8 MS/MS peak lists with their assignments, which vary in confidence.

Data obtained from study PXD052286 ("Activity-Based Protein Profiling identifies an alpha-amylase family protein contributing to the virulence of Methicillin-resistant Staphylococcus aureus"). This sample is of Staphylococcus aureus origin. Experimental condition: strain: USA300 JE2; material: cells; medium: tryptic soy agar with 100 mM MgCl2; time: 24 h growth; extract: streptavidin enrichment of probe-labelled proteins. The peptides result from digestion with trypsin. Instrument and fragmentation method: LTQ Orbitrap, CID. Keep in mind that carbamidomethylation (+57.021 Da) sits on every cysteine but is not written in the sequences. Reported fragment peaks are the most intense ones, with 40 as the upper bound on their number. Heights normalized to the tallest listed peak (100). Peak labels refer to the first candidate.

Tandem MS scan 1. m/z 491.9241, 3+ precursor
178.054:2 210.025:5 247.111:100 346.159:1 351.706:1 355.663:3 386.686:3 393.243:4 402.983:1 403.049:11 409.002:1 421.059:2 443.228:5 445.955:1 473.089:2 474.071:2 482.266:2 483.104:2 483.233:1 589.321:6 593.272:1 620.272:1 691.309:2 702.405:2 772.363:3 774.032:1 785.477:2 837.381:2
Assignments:
y5: 589.321
y6: 702.405
y6(2+): 351.706
b7: 772.363
b7(2+): 386.686
b8(2+): 443.228
Candidate peptides:
1) EHTGAYLIVDDLK | 0.60

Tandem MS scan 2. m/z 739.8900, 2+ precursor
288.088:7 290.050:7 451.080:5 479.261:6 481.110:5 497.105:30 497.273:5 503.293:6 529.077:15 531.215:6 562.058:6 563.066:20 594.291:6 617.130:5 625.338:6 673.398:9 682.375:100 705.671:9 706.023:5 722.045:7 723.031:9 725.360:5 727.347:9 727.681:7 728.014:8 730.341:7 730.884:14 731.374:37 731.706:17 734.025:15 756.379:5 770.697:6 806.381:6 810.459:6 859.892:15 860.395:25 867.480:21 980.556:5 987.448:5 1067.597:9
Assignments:
y4: 503.293
y6: 673.398
y7: 810.459
y8: 867.480
y9: 980.556
y10: 1067.597
y13(2+): 682.375
b8: 806.381
y12-17(2+): 625.338
b6-18: 594.291
parent-18(2+): 730.884
parent-17(2+): 731.374
int. PQASI: 497.273
Candidate peptides:
1) DPQASIGHGITINR | 0.99

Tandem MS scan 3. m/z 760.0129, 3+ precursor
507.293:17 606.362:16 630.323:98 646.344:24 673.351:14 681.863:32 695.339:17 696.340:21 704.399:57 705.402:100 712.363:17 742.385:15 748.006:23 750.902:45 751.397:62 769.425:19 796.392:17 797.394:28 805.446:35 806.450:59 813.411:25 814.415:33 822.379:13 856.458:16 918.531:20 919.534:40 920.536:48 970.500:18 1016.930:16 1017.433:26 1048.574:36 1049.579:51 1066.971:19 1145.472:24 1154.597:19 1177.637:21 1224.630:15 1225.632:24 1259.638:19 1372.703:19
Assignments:
y4: 507.293
y5: 606.362
y6: 769.425
y7: 856.458
y8: 970.500
b10: 1145.472
y18-17(2+): 1066.971
Candidate peptides:
1) QNIDTNQDSEYNSYVNFVK | 0.90

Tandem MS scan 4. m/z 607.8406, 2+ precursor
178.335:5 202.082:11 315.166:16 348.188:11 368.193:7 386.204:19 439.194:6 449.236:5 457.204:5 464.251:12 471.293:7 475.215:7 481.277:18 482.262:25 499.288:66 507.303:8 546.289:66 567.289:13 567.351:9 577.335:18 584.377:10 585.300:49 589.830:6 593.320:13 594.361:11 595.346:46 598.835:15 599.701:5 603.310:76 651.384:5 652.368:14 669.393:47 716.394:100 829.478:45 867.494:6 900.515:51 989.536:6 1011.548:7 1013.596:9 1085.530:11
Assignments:
y4: 348.188
y5: 449.236
y6: 546.289
y7: 603.310
y8: 716.394
y9: 829.478
y10: 900.515
y11: 1013.596
y11(2+): 507.303
b2: 202.082
b3: 315.166
b4: 386.204
b5: 499.288
b7: 669.393
b9: 867.494
b11: 1011.548
y7-18: 585.300
b4-18: 368.193
b5-18: 481.277
b5-17: 482.262
b6-18: 594.361
b6-17: 595.346
b7-18: 651.384
b7-17: 652.368
a5: 471.293
parent-18(2+): 598.835
Candidate peptides:
1) SNIALIGPTGSGK | 0.99

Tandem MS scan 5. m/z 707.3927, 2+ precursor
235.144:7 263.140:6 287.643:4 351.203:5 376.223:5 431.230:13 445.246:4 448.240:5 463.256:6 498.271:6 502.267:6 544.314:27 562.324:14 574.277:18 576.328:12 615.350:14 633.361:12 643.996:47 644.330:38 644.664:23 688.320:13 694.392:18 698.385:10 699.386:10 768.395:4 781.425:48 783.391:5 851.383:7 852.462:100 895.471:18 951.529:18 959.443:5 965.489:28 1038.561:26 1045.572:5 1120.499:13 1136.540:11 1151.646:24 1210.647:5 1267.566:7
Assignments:
y3: 351.203
y4: 498.271
y6: 694.392
y7: 781.425
y8: 852.462
y9: 951.529
y10: 1038.561
y11: 1151.646
y11(2+): 576.328
b2: 263.140
b3: 376.223
b4: 463.256
b5: 562.324
b6: 633.361
b11: 1210.647
b4-18: 445.246
b5-18: 544.314
b6-18: 615.350
b10-18: 1045.572
a2: 235.144
parent-18(2+): 698.385
int. SPVF: 431.230
Candidate peptides:
1) YVLSVASPVFFGK | 0.99

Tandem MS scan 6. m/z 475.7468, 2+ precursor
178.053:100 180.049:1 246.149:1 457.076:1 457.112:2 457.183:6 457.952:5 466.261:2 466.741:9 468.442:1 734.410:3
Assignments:
y6: 734.410
parent-18(2+): 466.741
Candidate peptides:
1) TDTIELMK | 0.60

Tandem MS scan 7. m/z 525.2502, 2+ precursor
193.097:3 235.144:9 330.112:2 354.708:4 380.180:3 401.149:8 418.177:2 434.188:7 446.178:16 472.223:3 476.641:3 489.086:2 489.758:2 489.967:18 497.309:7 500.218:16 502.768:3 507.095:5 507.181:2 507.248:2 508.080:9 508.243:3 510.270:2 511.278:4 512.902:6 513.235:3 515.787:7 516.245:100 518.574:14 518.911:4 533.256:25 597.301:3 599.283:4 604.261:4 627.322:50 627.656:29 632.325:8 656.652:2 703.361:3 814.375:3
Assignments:
y4: 434.188
y5: 533.256
y6: 632.325
y7: 703.361
b4: 418.177
b3-17: 330.112
b4-17: 401.149
b5-17: 500.218
b6-17: 599.283
parent-18(2+): 516.245
Candidate peptides:
1) QSMAVVDDGK | 0.90

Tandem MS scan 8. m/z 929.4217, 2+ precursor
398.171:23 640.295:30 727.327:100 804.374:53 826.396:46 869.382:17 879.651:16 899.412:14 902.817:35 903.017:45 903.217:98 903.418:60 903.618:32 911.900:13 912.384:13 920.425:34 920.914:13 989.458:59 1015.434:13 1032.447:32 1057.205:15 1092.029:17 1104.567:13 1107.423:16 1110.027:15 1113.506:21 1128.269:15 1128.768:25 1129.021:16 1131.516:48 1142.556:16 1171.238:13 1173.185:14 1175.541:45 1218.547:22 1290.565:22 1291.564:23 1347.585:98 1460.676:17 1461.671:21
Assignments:
y6: 640.295
y7: 727.327
y8: 826.396
y9: 989.458
y10: 1175.541
y11: 1290.565
y12: 1347.585
y13: 1460.676
y14(2+): 804.374
b3: 398.171
b7: 869.382
b8: 1032.447
b9: 1131.516
b10: 1218.547
b9-18: 1113.506
parent-17(2+): 920.914
y11+i: 1291.564
y13+i: 1461.671
Candidate peptides:
1) SYFIGDWYVSGDSAYK | 0.99